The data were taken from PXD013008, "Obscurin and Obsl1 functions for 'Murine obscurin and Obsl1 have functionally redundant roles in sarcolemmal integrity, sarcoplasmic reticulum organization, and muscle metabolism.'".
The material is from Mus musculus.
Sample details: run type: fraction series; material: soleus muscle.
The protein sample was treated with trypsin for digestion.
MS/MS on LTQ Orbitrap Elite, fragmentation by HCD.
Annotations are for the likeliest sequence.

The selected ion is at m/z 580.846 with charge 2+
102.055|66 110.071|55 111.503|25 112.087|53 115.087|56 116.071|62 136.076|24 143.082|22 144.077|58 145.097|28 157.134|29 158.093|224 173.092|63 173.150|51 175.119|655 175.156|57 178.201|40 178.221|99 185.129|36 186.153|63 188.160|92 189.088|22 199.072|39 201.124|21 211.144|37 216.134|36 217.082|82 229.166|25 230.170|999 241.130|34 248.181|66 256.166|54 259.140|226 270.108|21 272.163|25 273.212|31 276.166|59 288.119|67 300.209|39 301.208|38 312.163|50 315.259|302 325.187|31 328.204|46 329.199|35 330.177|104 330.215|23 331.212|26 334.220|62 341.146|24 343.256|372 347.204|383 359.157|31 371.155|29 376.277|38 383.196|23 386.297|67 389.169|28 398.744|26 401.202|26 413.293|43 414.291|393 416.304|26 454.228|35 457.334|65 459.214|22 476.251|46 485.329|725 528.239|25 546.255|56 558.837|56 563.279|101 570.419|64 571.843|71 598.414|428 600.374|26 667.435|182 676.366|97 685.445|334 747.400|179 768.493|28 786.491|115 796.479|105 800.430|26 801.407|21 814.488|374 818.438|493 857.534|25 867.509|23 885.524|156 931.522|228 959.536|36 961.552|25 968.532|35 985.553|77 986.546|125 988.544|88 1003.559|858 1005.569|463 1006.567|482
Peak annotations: y1 175.119, y2 276.166, y3 347.204, y4 476.251, y5 563.279, y6 676.366, y7 747.400, y8 818.438, b1 343.256, b2 414.291, b3 485.329, b4 598.414, b5 685.445, b6 814.488, b7 885.524, y1-NH3 158.093, y2-NH3 259.140, y3-NH3 330.177, y5-NH3 546.255, y8-H2O 800.430, y8-NH3 801.407, b5-H2O 667.435, b6-H2O 796.479, b7-H2O 867.509, a1 315.259, a2 386.297, a3 457.334, a4 570.419, a6 786.491, a7 857.534, parent-H2O++ 571.843, AA-CO internal 115.087, AA internal 143.082, AT-CO internal 145.097, AI-CO internal 157.134, AT internal 173.092, AI internal 185.129, SE-CO internal 189.088, SE-H2O internal 199.072, IS internal 201.124, SE internal 217.082, AAI internal 256.166, SEA-H2O internal 270.108, AIS internal 272.163, SEA internal 288.119, SEAT internal 389.169, AISE internal 401.202, E immonium 102.055, R-NH3 immonium 112.087, intact tag 230.170
First choice: [TMT6plex]-LAAISEATR
Posterior probability: 0.99
PTMs: a TMT 6/10/11-plex tag on the N-terminus | Backbone bonds with an ion: 8 of 8 | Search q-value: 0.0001 | Protein match: Plectin (Plec, Q9QXS1) | Taxon: Mus musculus | Measured neutral mass: 1159.677 Da | Order not shown by the fragments: none